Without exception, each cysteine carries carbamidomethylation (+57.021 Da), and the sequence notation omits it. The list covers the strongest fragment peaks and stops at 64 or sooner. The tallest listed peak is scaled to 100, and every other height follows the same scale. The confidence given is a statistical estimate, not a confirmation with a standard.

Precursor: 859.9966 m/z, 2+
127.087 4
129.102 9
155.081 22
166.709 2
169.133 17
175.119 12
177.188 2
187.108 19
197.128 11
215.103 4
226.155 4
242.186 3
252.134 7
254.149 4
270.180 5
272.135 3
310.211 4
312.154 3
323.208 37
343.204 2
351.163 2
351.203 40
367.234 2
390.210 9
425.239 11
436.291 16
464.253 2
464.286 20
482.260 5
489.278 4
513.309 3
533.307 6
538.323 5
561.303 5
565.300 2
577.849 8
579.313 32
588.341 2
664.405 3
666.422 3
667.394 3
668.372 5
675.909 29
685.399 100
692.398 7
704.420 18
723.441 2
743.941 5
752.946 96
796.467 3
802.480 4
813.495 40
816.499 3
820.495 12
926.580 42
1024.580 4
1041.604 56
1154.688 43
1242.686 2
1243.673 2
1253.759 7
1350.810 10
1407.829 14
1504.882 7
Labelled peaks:
- 175.12: y1
- 390.21: y3
- 489.28: y4
- 588.34: y5
- 685.40: y6
- 813.50: y7
- 926.58: y8
- 1041.60: y9
- 1154.69: y10
- 577.85: y10(2+)
- 1253.76: y11
- 1350.81: y12
- 675.91: y12(2+)
- 1407.83: y13
- 704.42: y13(2+)
- 1504.88: y14
- 752.95: y14(2+)
- 802.48: y15(2+)
- 215.10: b2
- 312.15: b3
- 565.30: b6
- 272.14: y2-NH3
- 667.39: y6-H2O
- 668.37: y6-NH3
- 796.47: y7-NH3
- 1024.58: y9-NH3
- 743.94: y14-H2O(2+)
- 351.16: b4-H2O
- 187.11: a2
- 127.09: int PG-CO
- 155.08: int PG
- 169.13: int VP-CO
- 197.13: int VP
- 226.16: int KP
- 242.19: int LK
- 252.13: int PGP
- 254.15: int VPG
- 310.21: int PVL
- 351.20: int VPGP
- 367.23: int GPVL
- 425.24: int PVLD
- 464.29: int PGPVL
- 538.32: int PVLDL
- 579.31: int PGPVLD
- 666.42: int PVLDLK
Peptide call: DVPGPVLDLKPVVTNR (prob. 99%)
PTMs: none
Molecular formula: C77H131N21O23
Calculated mass: 1717.9727 Da
Source protein: Titin (TTN, Q8WZ42)
Position in protein: 16122-16137
Taxon: Homo sapiens
Neutral mass: 1717.979 Da

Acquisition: This one is from Homo sapiens. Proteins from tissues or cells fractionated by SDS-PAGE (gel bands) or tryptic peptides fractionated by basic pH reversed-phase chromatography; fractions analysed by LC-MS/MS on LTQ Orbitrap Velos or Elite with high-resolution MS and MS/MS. Conditions of this sample: clinical group: histologically normal; time: adult; material: esophagus; extract: basic reversed-phase peptide fractionation; method: basic reversed-phase fractionation, LTQ Orbitrap Velos; fraction: 15. Acquired with HCD fragmentation.